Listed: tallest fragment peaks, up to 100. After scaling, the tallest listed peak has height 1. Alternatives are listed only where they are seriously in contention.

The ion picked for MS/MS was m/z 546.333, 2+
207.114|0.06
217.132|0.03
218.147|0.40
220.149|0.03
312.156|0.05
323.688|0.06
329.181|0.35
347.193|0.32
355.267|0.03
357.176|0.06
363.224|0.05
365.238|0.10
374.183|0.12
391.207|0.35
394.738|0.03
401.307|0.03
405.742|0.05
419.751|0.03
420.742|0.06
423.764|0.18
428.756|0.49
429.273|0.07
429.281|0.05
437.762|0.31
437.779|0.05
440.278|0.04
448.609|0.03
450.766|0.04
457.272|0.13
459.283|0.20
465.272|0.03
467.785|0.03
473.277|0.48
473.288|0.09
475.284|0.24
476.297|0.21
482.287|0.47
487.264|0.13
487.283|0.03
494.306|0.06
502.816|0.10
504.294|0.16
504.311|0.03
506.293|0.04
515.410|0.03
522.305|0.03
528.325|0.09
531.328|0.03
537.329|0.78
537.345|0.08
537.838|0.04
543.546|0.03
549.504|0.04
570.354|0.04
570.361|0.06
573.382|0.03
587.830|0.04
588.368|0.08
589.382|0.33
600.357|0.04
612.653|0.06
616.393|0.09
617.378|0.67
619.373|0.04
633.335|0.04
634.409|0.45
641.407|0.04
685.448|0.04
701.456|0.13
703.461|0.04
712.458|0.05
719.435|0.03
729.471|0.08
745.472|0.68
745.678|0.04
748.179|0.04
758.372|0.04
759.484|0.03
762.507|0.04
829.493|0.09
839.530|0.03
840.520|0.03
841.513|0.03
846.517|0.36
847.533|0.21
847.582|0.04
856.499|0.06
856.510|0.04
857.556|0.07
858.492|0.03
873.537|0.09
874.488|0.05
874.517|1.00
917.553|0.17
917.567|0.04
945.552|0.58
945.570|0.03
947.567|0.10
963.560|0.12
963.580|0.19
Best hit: SFRLIKEAK
Confidence: 99%
Close rivals: nothing close
Modifications: none
Elemental formula: C50H86N14O13
Monoisotopic mass: 1090.6499 Da
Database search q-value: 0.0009
Protein: Major facilitator superfamily domain containing 4B5 (Mfsd4b5, E9PYY6)
Order not fixed by the main ion series: none
Fragment assignments: 218.147 = y2 +AK, 347.193 = y3 +E, 475.284 = y4 +K, 588.368 = y5 +I, 701.456 = y6 +L, 857.556 = y7 +R, 429.281 = y7^2, 502.816 = y8^2 +F, 391.207 = b3 +SFR, 504.294 = b4 +L, 617.378 = b5 +I, 745.472 = b6 +K, 874.517 = b7 +E, 437.762 = b7^2, 945.552 = b8 +A, 473.277 = b8^2, 329.181 = y3-H2O, 457.272 = y4-H2O, 570.361 = y5-H2O, 840.520 = y7-NH3, 494.306 = y8-NH3^2, 374.183 = b3-NH3, 487.264 = b4-NH3, 600.357 = b5-NH3, 856.499 = b7-H2O, 428.756 = b7-H2O^2, 207.114 = a2, 476.297 = a4, 589.382 = a5, 846.517 = a7, 917.553 = a8, 537.329 = p-H2O^2, 355.267 = int LIK

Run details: The specimen is from Mus musculus. Conditions of this sample: material: kidney; extract: endogenous peptide extract. These peptides were analyzed without prior protease digestion. MS used: timsTOF HT.